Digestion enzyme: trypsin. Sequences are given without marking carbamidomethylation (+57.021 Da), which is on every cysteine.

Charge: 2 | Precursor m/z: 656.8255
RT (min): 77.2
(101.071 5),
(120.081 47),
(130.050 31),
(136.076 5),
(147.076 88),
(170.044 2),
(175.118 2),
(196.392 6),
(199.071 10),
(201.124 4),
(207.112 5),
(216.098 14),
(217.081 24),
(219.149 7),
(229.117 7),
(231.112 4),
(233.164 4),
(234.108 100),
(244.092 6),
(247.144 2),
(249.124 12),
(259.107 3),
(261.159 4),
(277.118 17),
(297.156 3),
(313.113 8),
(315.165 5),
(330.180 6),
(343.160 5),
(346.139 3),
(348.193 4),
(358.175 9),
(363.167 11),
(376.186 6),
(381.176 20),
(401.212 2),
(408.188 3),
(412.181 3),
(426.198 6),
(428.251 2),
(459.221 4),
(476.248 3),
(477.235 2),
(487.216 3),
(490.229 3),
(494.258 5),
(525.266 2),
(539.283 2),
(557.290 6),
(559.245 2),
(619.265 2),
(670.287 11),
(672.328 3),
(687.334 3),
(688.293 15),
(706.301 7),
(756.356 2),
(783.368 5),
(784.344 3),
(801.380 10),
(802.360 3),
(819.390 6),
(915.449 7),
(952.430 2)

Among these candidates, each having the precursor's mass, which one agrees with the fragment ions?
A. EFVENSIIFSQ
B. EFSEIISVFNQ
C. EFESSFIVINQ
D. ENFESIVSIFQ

(A)
b and y ions matched to peaks: 9 for A, 3 for B, 2 for C and 4 for D.

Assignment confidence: very strong
Fragment annotation: 234.108 -> y2+, 147.076 -> y1+, 120.081 -> imm F, 130.050 -> y1-NH3+, 217.081 -> y2-NH3+, 381.176 -> y3+, 277.118 -> b2+, 688.293 -> b6-H2O+, 216.098 -> y2-H2O+, 249.124 -> a2+, 363.167 -> y3-H2O+, 801.380 -> b7-H2O+, 358.175 -> b3-H2O+, 219.149 -> internal FV-CO, 706.301 -> b6+, 915.449 -> b8-NH3+, 229.117 -> internal VE, 376.186 -> b3+, 819.390 -> b7+, 244.092 -> internal EN, 494.258 -> y4+, 343.160 -> internal VEN, 101.071 -> imm Q, 315.165 -> internal NSI, 233.164 -> internal IF-CO, 261.159 -> internal IF, 201.124 -> internal SI, 348.193 -> a3+, 487.216 -> b4-H2O+, 802.360 -> b7-NH3+, 490.229 -> internal FVEN, 259.107 -> b2-H2O+, 297.156 -> internal NSI-H2O, 476.248 -> y4-H2O+, 619.265 -> b5+, 428.251 -> internal NSII, 477.235 -> y4-NH3+, 247.144 -> internal FV